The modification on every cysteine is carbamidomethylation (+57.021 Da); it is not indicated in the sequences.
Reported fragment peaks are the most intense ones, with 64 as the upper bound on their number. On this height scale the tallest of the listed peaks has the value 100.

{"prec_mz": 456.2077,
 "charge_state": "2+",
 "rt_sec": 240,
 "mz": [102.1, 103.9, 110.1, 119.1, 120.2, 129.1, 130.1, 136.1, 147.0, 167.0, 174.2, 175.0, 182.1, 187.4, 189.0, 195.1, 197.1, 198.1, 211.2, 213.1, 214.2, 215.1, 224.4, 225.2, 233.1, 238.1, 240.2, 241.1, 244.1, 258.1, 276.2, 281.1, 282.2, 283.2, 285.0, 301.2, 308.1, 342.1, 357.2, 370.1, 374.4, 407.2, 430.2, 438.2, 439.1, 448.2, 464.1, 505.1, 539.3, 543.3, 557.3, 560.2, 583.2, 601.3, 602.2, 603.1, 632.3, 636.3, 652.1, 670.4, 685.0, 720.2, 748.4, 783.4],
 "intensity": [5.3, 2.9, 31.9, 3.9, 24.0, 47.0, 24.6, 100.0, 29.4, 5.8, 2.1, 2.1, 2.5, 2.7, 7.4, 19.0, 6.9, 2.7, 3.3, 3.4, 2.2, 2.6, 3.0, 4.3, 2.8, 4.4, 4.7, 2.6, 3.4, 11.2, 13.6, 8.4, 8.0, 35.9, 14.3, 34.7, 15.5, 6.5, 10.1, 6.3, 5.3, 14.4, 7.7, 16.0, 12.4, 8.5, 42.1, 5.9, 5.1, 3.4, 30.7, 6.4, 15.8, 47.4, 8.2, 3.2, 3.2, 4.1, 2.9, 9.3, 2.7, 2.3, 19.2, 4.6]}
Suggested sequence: YFHGMEK (very strong)
Modified residues: none; Molecular formula: C42H58N10O11S; Matched intensity: 49%; Cleavages seen: 6 of 6; Neutral mass: 910.401 Da
Identified fragments: 147.0 is y1; 276.2 is y2; 407.2 is y3; 464.1 is y4; 601.3 is y5; 301.2 is y5 2+; 748.4 is y6; 448.2 is b3; 636.3 is b5; 129.1 is y1-H2O; 258.1 is y2-H2O; 583.2 is y5-H2O; 430.2 is b3-H2O; 283.2 is a2; 110.1 is imm. H; 120.2 is imm. F; 602.2 is y5 M+1

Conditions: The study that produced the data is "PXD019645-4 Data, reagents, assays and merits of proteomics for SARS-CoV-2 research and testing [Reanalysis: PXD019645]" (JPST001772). Spectral libraries for DIA and PRM assays of viral proteins were also generated. The sample was digested using trypsin. These spectra were measured on Orbitrap Fusion Lumos. MS2 resolution: low (0.5 m/z tolerance).